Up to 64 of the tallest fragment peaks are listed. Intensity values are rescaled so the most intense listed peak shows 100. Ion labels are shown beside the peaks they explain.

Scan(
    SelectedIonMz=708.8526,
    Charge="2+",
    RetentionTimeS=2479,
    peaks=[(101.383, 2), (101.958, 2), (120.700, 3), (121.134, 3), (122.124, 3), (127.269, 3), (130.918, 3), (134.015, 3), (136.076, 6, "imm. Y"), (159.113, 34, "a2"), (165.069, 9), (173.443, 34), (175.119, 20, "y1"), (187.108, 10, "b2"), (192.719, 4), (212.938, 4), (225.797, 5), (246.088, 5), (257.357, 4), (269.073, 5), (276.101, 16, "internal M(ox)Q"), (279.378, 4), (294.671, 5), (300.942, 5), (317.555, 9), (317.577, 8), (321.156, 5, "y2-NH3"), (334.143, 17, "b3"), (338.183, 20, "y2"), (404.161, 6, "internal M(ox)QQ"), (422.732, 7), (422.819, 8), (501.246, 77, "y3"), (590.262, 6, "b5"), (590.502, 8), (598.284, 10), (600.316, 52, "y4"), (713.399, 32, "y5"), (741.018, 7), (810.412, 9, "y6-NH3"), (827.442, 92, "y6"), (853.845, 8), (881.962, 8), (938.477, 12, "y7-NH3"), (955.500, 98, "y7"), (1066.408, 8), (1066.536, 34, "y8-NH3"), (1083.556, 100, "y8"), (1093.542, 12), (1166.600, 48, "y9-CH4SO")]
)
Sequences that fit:
#1 SVM(ox)QQNLVYYR, high
Formula: C62H97N17O19S
Share of listed intensity explained: 78%
Cleavages seen: 9 of 10
Protein match: Endoplasmic reticulum protein SC65 (P3H4, Q92791)
Position in protein: 327-337
Neutral mass: 1415.691 Da
Order taken from the database: S1-V2

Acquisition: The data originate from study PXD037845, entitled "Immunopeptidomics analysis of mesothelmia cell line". This one is from Homo sapiens. Which protease was used? None; the peptides were measured undigested. Tandem mass spectra were obtained on Orbitrap Fusion.